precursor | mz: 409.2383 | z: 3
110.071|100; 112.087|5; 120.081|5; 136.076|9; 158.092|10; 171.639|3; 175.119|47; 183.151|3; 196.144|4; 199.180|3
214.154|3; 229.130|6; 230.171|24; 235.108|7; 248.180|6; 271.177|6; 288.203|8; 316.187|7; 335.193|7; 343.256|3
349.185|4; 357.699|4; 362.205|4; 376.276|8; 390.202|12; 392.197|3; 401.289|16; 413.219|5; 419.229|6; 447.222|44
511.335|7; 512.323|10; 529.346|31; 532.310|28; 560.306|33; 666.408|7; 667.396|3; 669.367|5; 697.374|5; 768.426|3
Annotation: 110.071 [imm. H], 112.087 [imm. R-NH3], 158.092 [y1-NH3], 175.119 [y1], 230.171 [intact tag], 271.177 [y2-NH3], 288.203 [y2], 349.185 [b4++], 362.205 [a1], 390.202 [b1], 401.289 [y3], 413.219 [b5++], 419.229 [a2], 447.222 [b2], 511.335 [y4-H2O], 512.323 [y4-NH3], 529.346 [y4], 532.310 [a3], 560.306 [b3], 666.408 [y5], 669.367 [a4], 697.374 [b4]
Proposed sequence: [+229.1629]-C[+57.0215]GLHQLLR
How sure: 0.99
Modified residues: a TMT 6/10/11-plex tag on the N-terminus and carbamidomethylation on C1
Elemental formula: C50[13C]4H93N16[15N]O13S
Monoisotopic mass: 1224.6964 Da
Precursor mass error: -2.7 ppm
Cleavages seen: 7 of 7
Neutral mass: 1224.693 Da
Specificity: one end was not made by the enzyme
Order not fixed by the main ion series: none

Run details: In terms of species, the sample is from Homo sapiens. Sample conditions: material: vitreous humor. Protein digestion was performed with trypsin. Acquired on Orbitrap Exploris 480 with HCD.